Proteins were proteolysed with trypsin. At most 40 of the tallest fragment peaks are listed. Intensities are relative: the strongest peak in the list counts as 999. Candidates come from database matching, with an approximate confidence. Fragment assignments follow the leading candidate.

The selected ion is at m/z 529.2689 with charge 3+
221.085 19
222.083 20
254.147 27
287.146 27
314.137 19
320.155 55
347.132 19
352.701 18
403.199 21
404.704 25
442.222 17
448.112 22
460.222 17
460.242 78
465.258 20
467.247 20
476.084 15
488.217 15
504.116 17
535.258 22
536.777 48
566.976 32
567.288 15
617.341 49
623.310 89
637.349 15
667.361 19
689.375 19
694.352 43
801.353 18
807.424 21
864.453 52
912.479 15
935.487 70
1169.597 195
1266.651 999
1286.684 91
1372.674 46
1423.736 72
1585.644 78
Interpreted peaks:
| m/z | ion |
|---|---|
| 460.24 | y4 |
| 623.31 | y5 +Y |
| 694.35 | y6 +A |
| 807.42 | y7 +L |
| 864.45 | y8 +G |
| 935.49 | y9 +A |
| 536.78 | y10++ +H |
| 1169.60 | y11 +P |
| 1266.65 | y12 +P |
| 320.16 | b3 +YGV |
| 254.15 | int. GVP |
Likeliest peptide: YGVPPHAGLAYGLDR
Confidence: very strong
Alternatives: none
Modifications: none
Chemical formula: C73H108N20O20
Calculated monoisotopic mass: 1584.8049 Da
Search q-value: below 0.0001
Observed mass: 1584.785 Da
Order not shown by the fragments: Y1-V3, G12-R15